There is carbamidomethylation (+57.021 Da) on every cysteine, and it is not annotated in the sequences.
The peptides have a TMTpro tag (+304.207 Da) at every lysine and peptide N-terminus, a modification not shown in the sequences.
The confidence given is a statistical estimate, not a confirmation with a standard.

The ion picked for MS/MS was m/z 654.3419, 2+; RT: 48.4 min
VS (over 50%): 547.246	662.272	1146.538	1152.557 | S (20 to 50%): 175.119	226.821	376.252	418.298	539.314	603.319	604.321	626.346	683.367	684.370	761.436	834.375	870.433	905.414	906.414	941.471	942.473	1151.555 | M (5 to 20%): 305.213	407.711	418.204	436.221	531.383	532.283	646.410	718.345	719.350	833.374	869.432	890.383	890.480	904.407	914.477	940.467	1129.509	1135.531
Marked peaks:
mz,ion
175.119,y1
418.204,y3
547.246,y4
662.272,y5
890.383,y7
418.298,b1
531.383,b2
646.410,b3
761.436,b4
890.480,b5
305.213,intact tag
Call: ILDDENER - almost certain, 99%
Modifications: only the fixed ones
Molecular formula: C48[13C]7H91N13[15N]2O21
Mass error: +0.2 ppm
Intensity explained: 28%
Source protein: Cytochrome oxidase maturation protein, cbb3-type (ccoS, Q6MK06)
Residues: 41-48
Measured neutral mass: 1306.669 Da
Residues the ladder does not order: N6-E7
Probably mixed in: AYSGEGAIADDAGNVSR/3 at m/z 652.99, with y5 532.283, b2 539.314, y6 603.319, b3 626.346, b4 683.367, y7 718.345, y8 833.374, b6 869.432, y9 904.407, b7 940.467

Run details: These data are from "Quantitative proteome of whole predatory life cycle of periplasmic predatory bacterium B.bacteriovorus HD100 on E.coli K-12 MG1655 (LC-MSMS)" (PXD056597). Sample from Bdellovibrio bacteriovorus HD100. Sample conditions: strain: HD100 and K-12 MG1655; material: cell pellet; genotype: wild type; medium: Ca/HEPES buffer. Digestion was done with trypsin. The spectra were recorded on Orbitrap Fusion Lumos.